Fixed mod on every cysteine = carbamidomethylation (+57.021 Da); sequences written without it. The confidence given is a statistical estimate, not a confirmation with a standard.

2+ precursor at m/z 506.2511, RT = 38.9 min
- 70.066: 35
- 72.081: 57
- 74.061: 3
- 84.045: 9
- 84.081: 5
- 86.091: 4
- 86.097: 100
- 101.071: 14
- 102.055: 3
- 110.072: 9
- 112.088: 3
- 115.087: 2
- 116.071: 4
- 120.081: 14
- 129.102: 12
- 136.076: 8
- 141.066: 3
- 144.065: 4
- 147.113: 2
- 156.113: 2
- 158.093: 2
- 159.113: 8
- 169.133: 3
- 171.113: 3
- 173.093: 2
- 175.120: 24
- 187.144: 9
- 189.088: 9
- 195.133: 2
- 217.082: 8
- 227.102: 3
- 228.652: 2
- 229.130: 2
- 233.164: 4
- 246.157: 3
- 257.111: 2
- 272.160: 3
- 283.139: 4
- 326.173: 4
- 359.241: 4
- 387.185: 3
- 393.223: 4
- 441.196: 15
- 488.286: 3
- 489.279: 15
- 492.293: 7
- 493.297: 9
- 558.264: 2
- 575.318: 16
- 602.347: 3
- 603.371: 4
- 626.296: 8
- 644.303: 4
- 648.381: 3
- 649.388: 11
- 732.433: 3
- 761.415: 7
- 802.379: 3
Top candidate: DTM[+15.9949]GVVFAR
Match confidence: 98%
Modified residues: oxidation on M3; Mass error: +2.1 ppm; Matched intensity: 27%; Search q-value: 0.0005
Explained peaks:
  72.081 V immonium
  74.061 T immonium
  112.088 R-NH3 immonium
  120.081 F immonium
  158.093 y1-NH3+
  175.120 y1+
  189.088 a2+
  217.082 b2+
  229.130 y2-NH3+
  246.157 y2+
  393.223 y3+
  492.293 y4+
  648.381 y6+

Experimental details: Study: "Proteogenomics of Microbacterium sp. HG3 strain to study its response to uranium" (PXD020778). Species sampled: Microbacterium sp. Protease for the digest: trypsin. The experiment used Q Exactive HF as its mass spectrometer.